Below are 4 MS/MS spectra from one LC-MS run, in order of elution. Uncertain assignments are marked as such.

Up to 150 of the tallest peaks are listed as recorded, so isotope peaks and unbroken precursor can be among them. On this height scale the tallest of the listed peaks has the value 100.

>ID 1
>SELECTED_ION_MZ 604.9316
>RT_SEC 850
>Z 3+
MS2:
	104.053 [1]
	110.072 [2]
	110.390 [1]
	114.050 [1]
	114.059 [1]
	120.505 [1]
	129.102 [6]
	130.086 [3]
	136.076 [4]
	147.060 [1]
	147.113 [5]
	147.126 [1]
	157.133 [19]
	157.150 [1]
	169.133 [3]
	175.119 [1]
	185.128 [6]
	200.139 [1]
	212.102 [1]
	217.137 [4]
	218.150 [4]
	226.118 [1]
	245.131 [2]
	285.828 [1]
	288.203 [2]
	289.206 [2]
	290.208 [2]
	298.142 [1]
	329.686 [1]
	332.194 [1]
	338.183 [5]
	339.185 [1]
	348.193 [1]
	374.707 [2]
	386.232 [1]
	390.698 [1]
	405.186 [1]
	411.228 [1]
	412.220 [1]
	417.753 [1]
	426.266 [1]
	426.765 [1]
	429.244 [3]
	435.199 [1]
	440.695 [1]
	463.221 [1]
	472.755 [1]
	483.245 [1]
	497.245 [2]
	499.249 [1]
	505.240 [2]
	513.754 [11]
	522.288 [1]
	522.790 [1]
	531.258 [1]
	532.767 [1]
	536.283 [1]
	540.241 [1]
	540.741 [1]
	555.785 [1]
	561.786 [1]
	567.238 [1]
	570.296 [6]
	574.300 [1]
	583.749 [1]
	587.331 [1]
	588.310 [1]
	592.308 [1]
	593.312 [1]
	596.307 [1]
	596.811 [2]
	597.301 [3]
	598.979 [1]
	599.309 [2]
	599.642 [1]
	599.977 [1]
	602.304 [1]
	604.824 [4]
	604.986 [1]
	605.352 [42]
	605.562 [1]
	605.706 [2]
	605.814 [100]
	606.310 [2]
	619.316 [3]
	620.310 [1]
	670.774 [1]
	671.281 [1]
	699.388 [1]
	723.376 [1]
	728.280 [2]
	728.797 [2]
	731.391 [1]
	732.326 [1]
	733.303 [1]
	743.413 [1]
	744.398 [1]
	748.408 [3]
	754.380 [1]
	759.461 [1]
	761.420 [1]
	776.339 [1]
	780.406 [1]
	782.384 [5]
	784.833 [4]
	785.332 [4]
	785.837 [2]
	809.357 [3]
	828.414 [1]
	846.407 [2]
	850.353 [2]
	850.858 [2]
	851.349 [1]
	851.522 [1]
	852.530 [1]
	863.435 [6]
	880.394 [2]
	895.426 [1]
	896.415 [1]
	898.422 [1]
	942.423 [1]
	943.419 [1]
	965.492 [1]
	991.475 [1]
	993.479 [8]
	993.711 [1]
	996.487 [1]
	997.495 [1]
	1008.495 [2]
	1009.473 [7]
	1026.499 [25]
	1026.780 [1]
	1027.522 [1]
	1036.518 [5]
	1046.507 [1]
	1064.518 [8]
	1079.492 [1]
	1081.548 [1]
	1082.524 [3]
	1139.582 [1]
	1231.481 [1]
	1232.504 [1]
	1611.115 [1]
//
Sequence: IMIDC[Propionamide]SHGNSCKDYR
Reliability: 40%
Identified fragments:
175.119	y1+
338.183	y2+
942.423	y8+
540.241	y9++
583.749	y10++
670.774	y11++
728.280	y12++
784.833	y13++
850.353	y14++
567.238	y14+++
245.131	b2+
1232.504	b11+
435.199	y3-H2O+
217.137	a2+
104.053	imm M
110.072	imm H
136.076	imm Y
339.185	y2+ M+1
671.281	y11++ M+1
785.332	y13++ M+1
785.837	y13++ M+2
850.858	y14++ M+1
943.419	y8+ M+1

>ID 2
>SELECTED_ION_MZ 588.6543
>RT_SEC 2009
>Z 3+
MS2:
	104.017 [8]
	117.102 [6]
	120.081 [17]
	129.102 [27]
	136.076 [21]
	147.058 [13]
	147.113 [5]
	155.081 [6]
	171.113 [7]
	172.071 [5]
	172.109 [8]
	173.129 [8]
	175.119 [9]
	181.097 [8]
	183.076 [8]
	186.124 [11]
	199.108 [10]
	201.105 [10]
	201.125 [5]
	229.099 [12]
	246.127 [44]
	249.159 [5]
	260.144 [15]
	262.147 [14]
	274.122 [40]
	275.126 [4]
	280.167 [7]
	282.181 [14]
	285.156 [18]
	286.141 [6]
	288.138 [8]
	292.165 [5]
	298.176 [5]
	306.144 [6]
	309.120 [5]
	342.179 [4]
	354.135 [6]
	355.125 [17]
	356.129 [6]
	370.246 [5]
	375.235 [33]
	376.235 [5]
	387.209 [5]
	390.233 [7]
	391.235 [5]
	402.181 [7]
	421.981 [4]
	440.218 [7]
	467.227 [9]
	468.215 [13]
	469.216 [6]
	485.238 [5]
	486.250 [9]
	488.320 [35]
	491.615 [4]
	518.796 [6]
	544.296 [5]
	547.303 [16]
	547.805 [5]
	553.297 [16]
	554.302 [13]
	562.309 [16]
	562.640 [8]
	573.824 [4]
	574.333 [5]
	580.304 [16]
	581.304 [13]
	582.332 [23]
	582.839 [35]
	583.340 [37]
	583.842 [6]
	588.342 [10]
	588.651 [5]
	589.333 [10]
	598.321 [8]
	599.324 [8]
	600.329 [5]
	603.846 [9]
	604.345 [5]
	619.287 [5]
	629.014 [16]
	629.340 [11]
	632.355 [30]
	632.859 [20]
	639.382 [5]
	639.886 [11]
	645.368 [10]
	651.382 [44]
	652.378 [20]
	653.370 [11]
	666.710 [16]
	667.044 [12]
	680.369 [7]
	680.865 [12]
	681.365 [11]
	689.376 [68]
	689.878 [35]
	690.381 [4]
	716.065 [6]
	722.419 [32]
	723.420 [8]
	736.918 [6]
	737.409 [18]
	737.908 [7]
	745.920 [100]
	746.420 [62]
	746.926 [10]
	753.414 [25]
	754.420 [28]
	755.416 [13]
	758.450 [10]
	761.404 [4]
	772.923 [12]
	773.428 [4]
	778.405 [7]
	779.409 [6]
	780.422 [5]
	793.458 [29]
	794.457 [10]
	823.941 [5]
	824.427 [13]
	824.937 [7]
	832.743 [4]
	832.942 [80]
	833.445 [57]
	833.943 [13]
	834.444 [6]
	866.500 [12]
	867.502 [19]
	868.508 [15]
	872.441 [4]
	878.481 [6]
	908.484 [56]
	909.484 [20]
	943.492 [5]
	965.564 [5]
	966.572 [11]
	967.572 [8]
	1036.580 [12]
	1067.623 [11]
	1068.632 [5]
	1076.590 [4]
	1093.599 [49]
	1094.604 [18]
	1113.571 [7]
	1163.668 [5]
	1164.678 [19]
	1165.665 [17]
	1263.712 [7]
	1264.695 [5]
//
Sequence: VC[Propionamide]LNGLGKDAAYIISR
Reliability: 90%
Mods: propionamide on C2
Formula: C77H130N22O23S
Residues the ladder does not order: none
Identified fragments:
175.119	y1+
262.147	y2+
375.235	y3+
488.320	y4+
651.382	y5+
722.419	y6+
793.458	y7+
908.484	y8+
1036.580	y9+
518.796	y9++
1093.599	y10+
547.303	y10++
603.846	y11++
1263.712	y12+
632.355	y12++
689.376	y13++
745.920	y14++
832.942	y15++
274.122	b2+
387.209	b3+
486.250	b9++
1113.571	b11+
680.369	y13-H2O++
680.865	y13-NH3++
736.918	y14-H2O++
737.409	y14-NH3++
823.941	y15-H2O++
824.427	y15-NH3++
246.127	a2+
588.651	parent+++
171.113	GL internal
172.071	NG internal
173.129	IS-CO internal
186.124	GK internal
201.125	IS internal
260.144	C[Propionamide]L-CO internal
285.156	LNG internal
288.138	C[Propionamide]L internal
306.144	AAY internal
342.179	NGLG internal
402.181	C[Propionamide]LN internal
136.076	imm Y
275.126	b2+ M+1
376.235	y3+ M+1
547.805	y10++ M+1
604.345	y11++ M+1
632.859	y12++ M+1
681.365	y13-NH3++ M+1
689.878	y13++ M+1
690.381	y13++ M+2
723.420	y6+ M+1
737.908	y14-NH3++ M+1
746.420	y14++ M+1
746.926	y14++ M+2
794.457	y7+ M+1
833.445	y15++ M+1
833.943	y15++ M+2
834.444	y15++ M+3
909.484	y8+ M+1
1094.604	y10+ M+1

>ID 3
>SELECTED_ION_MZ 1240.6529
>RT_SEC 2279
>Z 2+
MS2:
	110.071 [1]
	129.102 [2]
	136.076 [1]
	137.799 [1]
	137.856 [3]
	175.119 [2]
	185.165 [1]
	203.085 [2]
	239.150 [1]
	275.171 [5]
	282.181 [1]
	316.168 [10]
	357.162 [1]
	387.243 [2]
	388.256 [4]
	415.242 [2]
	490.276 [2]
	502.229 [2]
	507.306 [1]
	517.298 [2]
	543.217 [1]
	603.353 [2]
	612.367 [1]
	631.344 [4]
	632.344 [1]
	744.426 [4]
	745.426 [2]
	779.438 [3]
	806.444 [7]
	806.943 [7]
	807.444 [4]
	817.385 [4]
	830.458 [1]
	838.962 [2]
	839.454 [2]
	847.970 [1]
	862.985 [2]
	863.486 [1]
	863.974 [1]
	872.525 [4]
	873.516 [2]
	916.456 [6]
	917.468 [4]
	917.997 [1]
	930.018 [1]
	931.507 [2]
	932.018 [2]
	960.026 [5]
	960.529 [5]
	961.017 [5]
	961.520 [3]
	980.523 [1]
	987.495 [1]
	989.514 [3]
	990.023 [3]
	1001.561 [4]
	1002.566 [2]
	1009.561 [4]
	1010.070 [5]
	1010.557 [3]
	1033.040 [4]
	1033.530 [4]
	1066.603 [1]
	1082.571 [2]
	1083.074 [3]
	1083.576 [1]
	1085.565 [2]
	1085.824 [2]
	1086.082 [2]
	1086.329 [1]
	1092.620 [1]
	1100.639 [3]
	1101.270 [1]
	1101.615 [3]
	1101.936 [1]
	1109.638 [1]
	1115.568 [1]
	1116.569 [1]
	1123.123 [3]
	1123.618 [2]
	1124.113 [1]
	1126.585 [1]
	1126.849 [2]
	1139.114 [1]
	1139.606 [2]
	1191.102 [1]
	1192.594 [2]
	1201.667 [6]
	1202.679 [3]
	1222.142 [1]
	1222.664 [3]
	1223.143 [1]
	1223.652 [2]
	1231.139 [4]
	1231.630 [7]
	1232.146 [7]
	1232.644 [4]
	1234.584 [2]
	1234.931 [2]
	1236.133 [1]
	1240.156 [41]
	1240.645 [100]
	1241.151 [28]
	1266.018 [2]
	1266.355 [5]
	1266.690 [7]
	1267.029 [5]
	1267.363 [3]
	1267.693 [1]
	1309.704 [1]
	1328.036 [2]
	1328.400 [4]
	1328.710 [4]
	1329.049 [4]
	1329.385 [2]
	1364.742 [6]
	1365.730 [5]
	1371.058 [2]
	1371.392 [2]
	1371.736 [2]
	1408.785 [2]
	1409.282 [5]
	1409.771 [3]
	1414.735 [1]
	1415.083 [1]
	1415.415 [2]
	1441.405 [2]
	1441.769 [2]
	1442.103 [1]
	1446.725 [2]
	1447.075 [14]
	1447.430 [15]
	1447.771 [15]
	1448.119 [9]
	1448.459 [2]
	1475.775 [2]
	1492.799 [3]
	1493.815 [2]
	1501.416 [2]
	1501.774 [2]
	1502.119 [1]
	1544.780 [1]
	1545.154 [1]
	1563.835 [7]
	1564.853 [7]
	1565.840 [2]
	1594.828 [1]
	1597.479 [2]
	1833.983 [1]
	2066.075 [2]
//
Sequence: VCLVSGSGNVAQYTVEKLNELGAK as its M+1 isotope
Reliability: 99%
Mods: none
Formula: C107H179N29O36S
Residues the ladder does not order: V1-C2, G8-N9, G22-K24
Identified fragments:
275.171	y3+
388.256	y4+
517.298	y5+
631.344	y6+
744.426	y7+
872.525	y8+
1001.561	y9+
1100.639	y10+
1201.667	y11+
1364.742	y12+
1492.799	y13+
1563.835	y14+
1833.983	y17+
961.017	y18++
989.514	y19++
1033.040	y20++
1082.571	y21++
1139.114	y22++
203.085	b2+
316.168	b3+
415.242	b4+
817.385	b9+
916.456	b10+
987.495	b11+
1115.568	b12+
129.102	y1-H2O+
1475.775	y13-NH3+
980.523	y19-H2O++
387.243	a4+
1231.139	parent-H2O++
1231.630	parent-NH3++
1240.156	parent++
136.076	imm Y
632.344	y6+ M+1
745.426	y7+ M+1
961.520	y18++ M+1
990.023	y19++ M+1
1002.566	y9+ M+1
1083.074	y21++ M+1
1083.576	y21++ M+2
1116.569	b12+ M+1
1139.606	y22++ M+1
1202.679	y11+ M+1
1493.815	y13+ M+1

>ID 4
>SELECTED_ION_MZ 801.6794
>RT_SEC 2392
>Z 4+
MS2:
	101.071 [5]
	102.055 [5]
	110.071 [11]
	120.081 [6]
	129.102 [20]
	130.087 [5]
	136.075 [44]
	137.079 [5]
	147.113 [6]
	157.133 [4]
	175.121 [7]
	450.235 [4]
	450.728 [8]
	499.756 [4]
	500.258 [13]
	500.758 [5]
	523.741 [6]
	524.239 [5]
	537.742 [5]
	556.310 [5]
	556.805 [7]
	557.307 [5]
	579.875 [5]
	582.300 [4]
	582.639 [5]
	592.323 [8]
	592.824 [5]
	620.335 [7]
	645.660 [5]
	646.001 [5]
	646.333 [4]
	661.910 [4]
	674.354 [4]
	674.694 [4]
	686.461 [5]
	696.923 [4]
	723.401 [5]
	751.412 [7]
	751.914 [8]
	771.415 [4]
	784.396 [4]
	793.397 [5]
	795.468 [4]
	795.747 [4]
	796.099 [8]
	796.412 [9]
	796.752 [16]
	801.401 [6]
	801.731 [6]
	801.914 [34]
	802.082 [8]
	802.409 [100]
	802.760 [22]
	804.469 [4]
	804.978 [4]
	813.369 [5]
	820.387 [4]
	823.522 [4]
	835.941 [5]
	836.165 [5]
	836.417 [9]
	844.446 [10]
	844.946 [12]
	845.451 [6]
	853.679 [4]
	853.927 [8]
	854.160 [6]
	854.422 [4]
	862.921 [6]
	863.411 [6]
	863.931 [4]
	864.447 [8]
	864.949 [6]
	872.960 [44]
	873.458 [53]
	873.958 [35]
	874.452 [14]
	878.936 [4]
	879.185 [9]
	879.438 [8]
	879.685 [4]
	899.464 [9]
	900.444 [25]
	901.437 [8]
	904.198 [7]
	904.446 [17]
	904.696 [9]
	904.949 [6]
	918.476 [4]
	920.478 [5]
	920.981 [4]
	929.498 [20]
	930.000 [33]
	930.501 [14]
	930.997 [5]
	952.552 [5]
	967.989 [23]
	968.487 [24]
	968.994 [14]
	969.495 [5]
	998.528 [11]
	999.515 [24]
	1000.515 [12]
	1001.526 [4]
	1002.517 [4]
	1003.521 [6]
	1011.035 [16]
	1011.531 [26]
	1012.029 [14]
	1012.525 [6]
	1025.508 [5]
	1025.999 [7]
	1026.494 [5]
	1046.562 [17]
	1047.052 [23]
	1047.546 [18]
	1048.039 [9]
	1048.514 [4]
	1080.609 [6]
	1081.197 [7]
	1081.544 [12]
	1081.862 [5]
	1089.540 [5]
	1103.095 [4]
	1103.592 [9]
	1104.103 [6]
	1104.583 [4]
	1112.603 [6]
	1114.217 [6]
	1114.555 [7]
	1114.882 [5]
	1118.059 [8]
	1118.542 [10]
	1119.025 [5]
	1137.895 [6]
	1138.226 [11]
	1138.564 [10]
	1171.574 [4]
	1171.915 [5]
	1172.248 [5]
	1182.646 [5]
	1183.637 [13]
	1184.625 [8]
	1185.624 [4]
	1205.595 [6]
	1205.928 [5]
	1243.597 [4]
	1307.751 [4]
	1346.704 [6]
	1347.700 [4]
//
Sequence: VRLTN[Deamidated]GEEVIAYIGGEGHNLQEHSIVLVR
Reliability: 90%
Mods: deamidation on N5
Formula: C140H227N41O45
Residues the ladder does not order: V1-E7, G15-E16, G17-H18, N19-L20, S24-V28
Identified fragments:
175.121	y1+
686.461	y6+
823.522	y7+
952.552	y8+
1080.609	y9+
1307.751	y11+
751.412	y13++
844.446	y15++
872.960	y16++
582.300	y16+++
929.498	y17++
1011.035	y18++
674.354	y18+++
1046.562	y19++
1103.095	y20++
771.415	b7+
900.444	b8+
450.728	b8++
999.515	b9+
500.258	b9++
1112.603	b10+
556.805	b10++
1183.637	b11+
592.323	b11++
1346.704	b12+
835.941	y15-NH3++
864.447	y16-NH3++
920.478	y17-H2O++
1002.517	y18-NH3++
120.081	b2-NH3++
1118.059	b21-NH3++
101.071	imm Q
102.055	imm E
110.071	imm H
136.075	imm Y
137.079	imm Y M+1
500.758	b9++ M+1
557.307	b10++ M+1
582.639	y16+++ M+1
592.824	b11++ M+1
674.694	y18+++ M+1
751.914	y13++ M+1
844.946	y15++ M+1
845.451	y15++ M+2
864.949	y16-NH3++ M+1
873.458	y16++ M+1
873.958	y16++ M+2
874.452	y16++ M+3
920.981	y17-H2O++ M+1
930.000	y17++ M+1
930.501	y17++ M+2
930.997	y17++ M+3
1000.515	b9+ M+1
1001.526	b9+ M+2
1011.531	y18++ M+1
1012.029	y18++ M+2
1012.525	y18++ M+3
1103.592	y20++ M+1
1104.103	y20++ M+2
1347.700	b12+ M+1

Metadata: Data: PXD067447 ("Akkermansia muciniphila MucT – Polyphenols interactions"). Sample from Akkermansia muciniphila ATCC BAA-835. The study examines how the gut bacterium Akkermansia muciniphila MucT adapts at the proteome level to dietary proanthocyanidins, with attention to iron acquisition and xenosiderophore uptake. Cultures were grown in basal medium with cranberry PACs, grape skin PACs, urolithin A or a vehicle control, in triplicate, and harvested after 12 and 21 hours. Conditions of this sample: strain: MucT (ATCC BAA-835); material: cells; medium: basal medium; treatment: vehicle control; time: 21 h. Protease: trypsin. Which instrument and fragmentation? Orbitrap Exploris 480 and HCD.